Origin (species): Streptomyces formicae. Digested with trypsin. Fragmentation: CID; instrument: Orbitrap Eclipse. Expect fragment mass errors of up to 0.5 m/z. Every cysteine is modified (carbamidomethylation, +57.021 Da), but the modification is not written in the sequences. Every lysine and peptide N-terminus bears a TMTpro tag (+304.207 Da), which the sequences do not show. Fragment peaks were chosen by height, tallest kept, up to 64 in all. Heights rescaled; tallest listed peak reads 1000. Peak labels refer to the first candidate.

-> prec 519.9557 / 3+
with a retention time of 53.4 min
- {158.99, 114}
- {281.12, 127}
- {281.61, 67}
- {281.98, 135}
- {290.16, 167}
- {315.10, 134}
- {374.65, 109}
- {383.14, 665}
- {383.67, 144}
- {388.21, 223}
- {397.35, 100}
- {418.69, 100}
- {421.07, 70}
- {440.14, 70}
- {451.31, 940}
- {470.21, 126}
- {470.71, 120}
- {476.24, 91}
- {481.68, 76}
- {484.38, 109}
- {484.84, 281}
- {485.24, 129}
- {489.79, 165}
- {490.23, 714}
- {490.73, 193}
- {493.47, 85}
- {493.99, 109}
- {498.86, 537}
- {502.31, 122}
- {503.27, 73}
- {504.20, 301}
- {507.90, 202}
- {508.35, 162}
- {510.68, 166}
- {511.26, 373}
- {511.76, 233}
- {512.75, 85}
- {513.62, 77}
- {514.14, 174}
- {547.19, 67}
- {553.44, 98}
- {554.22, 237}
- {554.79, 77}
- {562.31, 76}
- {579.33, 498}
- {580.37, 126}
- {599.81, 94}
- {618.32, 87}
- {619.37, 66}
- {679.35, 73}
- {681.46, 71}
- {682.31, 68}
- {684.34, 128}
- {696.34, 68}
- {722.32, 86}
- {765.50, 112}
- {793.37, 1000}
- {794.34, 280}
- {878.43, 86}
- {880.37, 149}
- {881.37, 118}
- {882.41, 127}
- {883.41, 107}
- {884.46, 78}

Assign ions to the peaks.
451.31 y1, 579.33 y2, 765.50 y3, 383.14 y3^2, 418.69 y4^2, 722.32 b4, 793.37 b5, 397.35 b5^2, 490.23 b6^2, 554.22 b7^2, 562.31 y2-NH3, 514.14 precursor-H2O^3, 158.99 imm. W, 580.37 y2+i, 794.34 b5+i

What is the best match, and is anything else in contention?
DNSTAWQK
Estimated confidence: high

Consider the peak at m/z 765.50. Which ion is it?
Assignment for m/z 765.50: y3, i.e. the last 3 residues (WQK), charge 1+.

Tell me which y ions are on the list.
y1, y2, y3 and y4.

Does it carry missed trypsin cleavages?
None.